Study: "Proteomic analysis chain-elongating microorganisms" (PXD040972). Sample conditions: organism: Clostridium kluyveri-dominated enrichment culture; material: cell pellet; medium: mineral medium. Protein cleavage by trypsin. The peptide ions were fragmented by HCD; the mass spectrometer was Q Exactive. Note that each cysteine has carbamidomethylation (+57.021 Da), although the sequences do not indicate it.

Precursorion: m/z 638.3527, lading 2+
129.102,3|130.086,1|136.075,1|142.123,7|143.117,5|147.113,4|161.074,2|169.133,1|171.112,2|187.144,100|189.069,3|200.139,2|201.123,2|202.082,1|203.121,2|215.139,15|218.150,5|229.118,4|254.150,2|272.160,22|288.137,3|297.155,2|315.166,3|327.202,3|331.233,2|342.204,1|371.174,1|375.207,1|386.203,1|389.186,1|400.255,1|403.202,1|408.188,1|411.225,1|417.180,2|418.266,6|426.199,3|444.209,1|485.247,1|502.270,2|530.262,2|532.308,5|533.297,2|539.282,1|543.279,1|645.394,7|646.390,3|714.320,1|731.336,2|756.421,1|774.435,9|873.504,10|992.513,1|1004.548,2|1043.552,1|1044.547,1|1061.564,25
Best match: TIGMVELNSIAK - 99%
Explained intensity: 87% | Backbone bonds with an ion: 10 of 11 | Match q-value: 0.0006
Peak assignments: 129.102 -> y1-18, 130.086 -> y1-17, 143.117 -> IG-28 internal, 147.113 -> y1, 161.074 -> GM-28 internal, 171.112 -> IG internal, 187.144 -> a2, 189.069 -> GM internal, 200.139 -> y2-18, 201.123 -> y2-17, 202.082 -> NS internal, 215.139 -> b2, 218.150 -> y2, 229.118 -> VE internal, 254.150 -> b3-18, 272.160 -> b3, 288.137 -> GMV internal, 297.155 -> LNS-18 internal, 315.166 -> LNS internal, 331.233 -> y3, 342.204 -> VEL internal, 375.207 -> a4, 386.203 -> NSIA internal, 400.255 -> y4-18, 403.202 -> b4, 417.180 -> GMVE internal, 418.266 -> y4, 444.209 -> ELNS internal, 502.270 -> b5, 532.308 -> y5, 645.394 -> y6, 756.421 -> y7-18, 774.435 -> y7, 873.504 -> y8, 1004.548 -> y9, 1043.552 -> y10-18, 1044.547 -> y10-17, 1061.564 -> y10